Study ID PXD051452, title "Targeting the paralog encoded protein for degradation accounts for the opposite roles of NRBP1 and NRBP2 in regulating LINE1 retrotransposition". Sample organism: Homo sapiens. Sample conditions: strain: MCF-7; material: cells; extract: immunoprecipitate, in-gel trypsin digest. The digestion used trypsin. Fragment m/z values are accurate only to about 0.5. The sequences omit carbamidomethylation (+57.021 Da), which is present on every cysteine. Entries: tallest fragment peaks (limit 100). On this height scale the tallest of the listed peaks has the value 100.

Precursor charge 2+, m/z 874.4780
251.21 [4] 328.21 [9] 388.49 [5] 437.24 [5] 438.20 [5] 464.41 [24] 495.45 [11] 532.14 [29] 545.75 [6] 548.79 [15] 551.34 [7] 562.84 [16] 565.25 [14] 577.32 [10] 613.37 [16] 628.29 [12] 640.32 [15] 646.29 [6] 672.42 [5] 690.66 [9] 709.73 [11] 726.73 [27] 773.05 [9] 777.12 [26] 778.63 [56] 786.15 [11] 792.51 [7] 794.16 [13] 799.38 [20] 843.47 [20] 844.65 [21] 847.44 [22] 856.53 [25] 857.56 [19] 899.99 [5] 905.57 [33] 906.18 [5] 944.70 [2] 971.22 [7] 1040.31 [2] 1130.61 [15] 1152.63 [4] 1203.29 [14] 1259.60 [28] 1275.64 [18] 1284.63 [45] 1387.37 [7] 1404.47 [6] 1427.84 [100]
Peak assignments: y15 at 1427.84, b13 at 1284.63, y9 at 905.57, y13 at 1259.60, y4 at 464.41, b8 at 843.47, y5 at 577.32, y6 at 690.66, y6-H2O at 672.42
Hits:
* (ac)-FMPAGLIAGASLLM(ox)VAK (very likely, 90%)
Modifications: acetylation on the N-terminus and oxidation on M14; Elemental formula: C80H134N18O21S2; Theoretical neutral mass: 1746.9412 Da; Mass error: +0.1 ppm; Explained intensity: 34%; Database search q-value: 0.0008; From protein: Transmembrane protein 14C (TMEM14C, Q9P0S9)